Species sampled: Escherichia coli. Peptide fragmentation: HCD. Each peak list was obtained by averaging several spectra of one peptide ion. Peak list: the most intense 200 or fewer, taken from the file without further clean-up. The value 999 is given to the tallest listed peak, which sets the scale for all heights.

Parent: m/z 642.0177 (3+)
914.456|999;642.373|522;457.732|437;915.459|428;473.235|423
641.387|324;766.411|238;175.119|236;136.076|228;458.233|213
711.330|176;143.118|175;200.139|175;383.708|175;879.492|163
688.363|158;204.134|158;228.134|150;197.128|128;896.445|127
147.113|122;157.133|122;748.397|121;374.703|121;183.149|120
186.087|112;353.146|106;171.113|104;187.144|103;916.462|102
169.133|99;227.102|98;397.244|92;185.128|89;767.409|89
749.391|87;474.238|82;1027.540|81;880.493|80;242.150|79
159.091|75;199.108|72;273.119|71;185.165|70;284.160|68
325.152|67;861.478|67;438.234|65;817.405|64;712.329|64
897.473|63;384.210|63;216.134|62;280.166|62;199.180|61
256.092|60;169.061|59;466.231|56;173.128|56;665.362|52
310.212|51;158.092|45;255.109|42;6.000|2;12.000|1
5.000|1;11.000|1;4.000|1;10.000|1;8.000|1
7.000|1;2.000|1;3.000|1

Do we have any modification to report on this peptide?
Yes, deamidation on N17.

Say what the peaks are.
y1 +K (147.113) | y2 +G (204.134) | y5 +PGN(deam) (473.235) | y7 +SK (688.363) | y8 +E (817.405) | y9 +P (914.456) | y9++ (457.732) | y10 +I (1027.540) | b2 +QG (186.087) | b3 +S (273.119) | y9-H2O (896.445) | b2-NH3 (169.061) | b3-H2O (255.109) | b3-NH3 (256.092) | b4-NH3 (353.146) | b5-NH3 (466.231) | b7-H2O (665.362) | b8-H2O (766.411) | b9-H2O (879.492) | a2 (158.092) | internal PE-CO (199.108) | internal SK (216.134) | internal PE (227.102) | y9++ 13C (458.233) | y5 13C (474.238) | b8-H2O 13C (767.409) | b9-H2O 13C (880.493) | y9 13C (915.459) | y9 13C2 (916.462)

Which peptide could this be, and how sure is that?
1) QGSPLSLTLIPESKPGN(deam)GK, 0.99

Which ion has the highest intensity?
Ion: y9. m/z: 914.456. Corresponds to the last 9 residues (PESKPGNGK), charge 1+.